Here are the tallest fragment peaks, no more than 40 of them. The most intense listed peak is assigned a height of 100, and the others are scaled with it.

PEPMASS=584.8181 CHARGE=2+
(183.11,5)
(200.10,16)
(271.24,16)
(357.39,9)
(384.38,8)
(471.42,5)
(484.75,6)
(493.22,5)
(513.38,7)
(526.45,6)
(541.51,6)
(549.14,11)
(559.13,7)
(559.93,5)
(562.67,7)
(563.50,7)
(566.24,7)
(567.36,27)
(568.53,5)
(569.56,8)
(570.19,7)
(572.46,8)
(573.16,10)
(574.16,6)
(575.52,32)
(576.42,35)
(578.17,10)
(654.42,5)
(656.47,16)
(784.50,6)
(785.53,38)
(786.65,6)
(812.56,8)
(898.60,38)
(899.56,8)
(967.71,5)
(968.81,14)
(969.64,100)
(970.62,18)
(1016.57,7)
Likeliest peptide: AQALEDLAGFK(+6)
Assignment confidence: 50%
Also possible: AQAIEDLAGFK(+6), probability 50%
I/L variants: identical fragment masses.
Ions assigned under the best match: b2-17 at 183.11, b2 at 200.10, b3 at 271.24, y3 at 357.39, b4 at 384.38, b5 at 513.38, y5 at 541.51, p-18(2+) at 575.52, y6 at 656.47, a8 at 784.50, y7 at 785.53, y7 isotope at 786.65, b8 at 812.56, y8 at 898.60, y8 isotope at 899.56, y9 at 969.64, y9 isotope at 970.62, b10 at 1016.57

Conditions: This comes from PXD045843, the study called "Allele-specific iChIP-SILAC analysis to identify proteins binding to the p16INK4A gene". The biological source of the sample is Homo sapiens. Enzyme used for proteolysis: trypsin. The peptide ions were fragmented by CID; the mass spectrometer was LTQ Orbitrap Velos. MS2 resolution: low (0.5 m/z tolerance).